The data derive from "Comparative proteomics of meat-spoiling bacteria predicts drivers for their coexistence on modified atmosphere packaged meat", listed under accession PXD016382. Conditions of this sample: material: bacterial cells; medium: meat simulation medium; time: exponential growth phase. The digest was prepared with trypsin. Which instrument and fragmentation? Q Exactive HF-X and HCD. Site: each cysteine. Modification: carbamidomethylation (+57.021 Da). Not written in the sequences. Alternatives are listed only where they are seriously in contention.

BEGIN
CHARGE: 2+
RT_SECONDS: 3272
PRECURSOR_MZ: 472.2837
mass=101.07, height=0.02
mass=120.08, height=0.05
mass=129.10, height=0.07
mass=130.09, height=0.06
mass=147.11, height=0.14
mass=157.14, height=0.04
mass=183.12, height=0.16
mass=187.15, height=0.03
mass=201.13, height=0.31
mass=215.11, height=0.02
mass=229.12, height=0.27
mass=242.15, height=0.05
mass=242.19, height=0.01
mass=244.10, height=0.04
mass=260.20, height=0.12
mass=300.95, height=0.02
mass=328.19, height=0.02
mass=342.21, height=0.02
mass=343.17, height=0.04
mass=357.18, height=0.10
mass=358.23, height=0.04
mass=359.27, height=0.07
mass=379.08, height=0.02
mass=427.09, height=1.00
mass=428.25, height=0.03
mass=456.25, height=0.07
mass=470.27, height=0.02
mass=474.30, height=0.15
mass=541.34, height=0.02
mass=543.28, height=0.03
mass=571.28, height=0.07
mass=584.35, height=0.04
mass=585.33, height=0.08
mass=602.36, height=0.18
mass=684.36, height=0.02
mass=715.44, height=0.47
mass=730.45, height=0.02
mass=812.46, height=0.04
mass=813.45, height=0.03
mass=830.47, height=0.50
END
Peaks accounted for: 147.11 is y_1 +K; 260.20 is y_2 +L; 359.27 is y_3 +V; 474.30 is y_4 +D; 602.36 is y_5 +Q; 715.44 is y_6 +L; 358.23 is y_6++; 830.47 is y_7 +D; 229.12 is b_2 +LD; 342.21 is b_3 +L; 470.27 is b_4 +Q; 684.36 is b_6 +DV; 129.10 is y_1-H2O; 130.09 is y_1-NH3; 242.19 is y_2-H2O; 584.35 is y_5-H2O; 585.33 is y_5-NH3; 812.46 is y_7-H2O; 813.45 is y_7-NH3; 201.13 is a_2; 215.11 is internal DV; 242.15 is internal LQ; 244.10 is internal QD; 328.19 is internal DVL; 343.17 is internal QDV; 357.18 is internal DLQ; 456.25 is internal LQDV; 101.07 is imm Q
Possible peptides:
1) LDLQDVLK: firm
PTMs: none
Calculated mass: 942.5386 Da
Error: +15.1 ppm
Matched intensity: 67%
Bond coverage: 7 of 7
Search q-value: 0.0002
Species: Carnobacterium maltaromaticum